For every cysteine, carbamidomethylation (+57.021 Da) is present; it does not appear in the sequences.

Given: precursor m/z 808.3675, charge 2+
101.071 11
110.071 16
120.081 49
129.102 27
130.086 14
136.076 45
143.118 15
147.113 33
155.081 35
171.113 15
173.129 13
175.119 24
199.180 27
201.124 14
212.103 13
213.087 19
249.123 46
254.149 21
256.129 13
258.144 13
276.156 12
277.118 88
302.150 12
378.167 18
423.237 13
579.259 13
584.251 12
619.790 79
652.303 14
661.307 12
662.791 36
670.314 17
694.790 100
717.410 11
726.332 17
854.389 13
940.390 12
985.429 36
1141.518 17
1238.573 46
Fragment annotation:
- 147.113: y(1)
- 276.156: y(2)
- 579.259: y(5)
- 726.332: y(6)
- 854.389: y(7)
- 985.429: y(8)
- 1141.518: y(10)
- 1238.573: y(11)
- 619.790: y(11)²⁺
- 670.314: y(12)²⁺
- 277.118: b(2)
- 378.167: b(3)
- 129.102: y(1)-H2O
- 130.086: y(1)-NH3
- 258.144: y(2)-H2O
- 661.307: y(12)-H2O²⁺
- 249.123: a(2)
- 155.081: internal PG
- 254.149: internal PGV
- 256.129: internal TPG
- 101.071: Imm-Q
- 120.081: Imm-F
Proposed sequence: FETPGVMQFSSEEK
Est. probability: 0.99
Modifications: none
Molecular formula: C71H106N16O25S
Monoisotopic mass: 1614.7236 Da
Explained intensity: 61%
Backbone bonds with an ion: 9 of 13
Organism: Homo sapiens
Measured neutral mass: 1614.720 Da
Order not shown by the fragments: F1-E2, G5-V6, S10-E12

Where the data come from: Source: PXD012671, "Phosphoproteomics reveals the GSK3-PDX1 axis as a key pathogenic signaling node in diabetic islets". Species listed for the study: Homo sapiens and Mus musculus. Sample conditions: material: pancreatic islets. The proteins had been digested by trypsin. The peptide ions were fragmented by HCD; the mass spectrometer was Q Exactive.